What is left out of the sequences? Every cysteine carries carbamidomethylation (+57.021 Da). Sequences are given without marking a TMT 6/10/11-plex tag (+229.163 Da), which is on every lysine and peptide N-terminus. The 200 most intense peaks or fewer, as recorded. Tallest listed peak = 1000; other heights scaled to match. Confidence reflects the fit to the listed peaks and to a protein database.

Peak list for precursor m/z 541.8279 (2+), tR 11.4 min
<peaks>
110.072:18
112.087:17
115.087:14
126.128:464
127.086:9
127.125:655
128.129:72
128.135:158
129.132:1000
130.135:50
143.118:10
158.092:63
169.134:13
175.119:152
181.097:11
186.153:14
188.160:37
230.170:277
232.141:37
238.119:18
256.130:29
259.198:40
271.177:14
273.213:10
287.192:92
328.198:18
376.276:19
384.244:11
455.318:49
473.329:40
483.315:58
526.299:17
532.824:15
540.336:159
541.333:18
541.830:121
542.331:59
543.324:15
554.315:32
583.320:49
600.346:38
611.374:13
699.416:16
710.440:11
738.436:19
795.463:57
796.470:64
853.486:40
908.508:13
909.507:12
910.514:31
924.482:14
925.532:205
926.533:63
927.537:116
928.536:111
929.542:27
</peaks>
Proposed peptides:
1. GPVGPTGLR, confident, 99%
Modifications: only the fixed ones | Elemental formula: C45[13C]4H84N13[15N]O13 | Share of listed intensity explained: 77% | Bond coverage: 6 of 8 | From protein: Collagen alpha-2(I) chain isoform X1 (col1a2, Q6IQX2) | Location: 501-509 | Protein's organism: Danio rerio | Neutral mass: 1081.641 Da | Residues whose order the peaks leave open: G4-T6
Assignments: y1 (175.12); y6 (600.35); y7 (699.42); y8 (796.47); b1 (287.19); b2 (384.24); b3 (483.32); b6 (738.44); b7 (795.46); y1-NH3 (158.09); y2-NH3 (271.18); y3-NH3 (328.20); y5-NH3 (526.30); y6-NH3 (583.32); a1 (259.20); a3 (455.32); a6 (710.44); parent-H2O 2+ (532.82); parent 2+ (541.83); GPT-H2O internal (238.12); GPT internal (256.13); immonium R-NH3 (112.09); whole tag (230.17); tag reporter (126.13); tag reporter (127.13); tag reporter (128.13); tag reporter (128.14); tag reporter (129.13); tag reporter (130.14); parent 2+ iso1 (542.33)

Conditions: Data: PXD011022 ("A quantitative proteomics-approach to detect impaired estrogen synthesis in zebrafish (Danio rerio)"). Sample species: Danio rerio. Conditions of this sample: material: testis; time: 21 days exposure. Proteolytic enzyme: trypsin. Recorded on Q Exactive.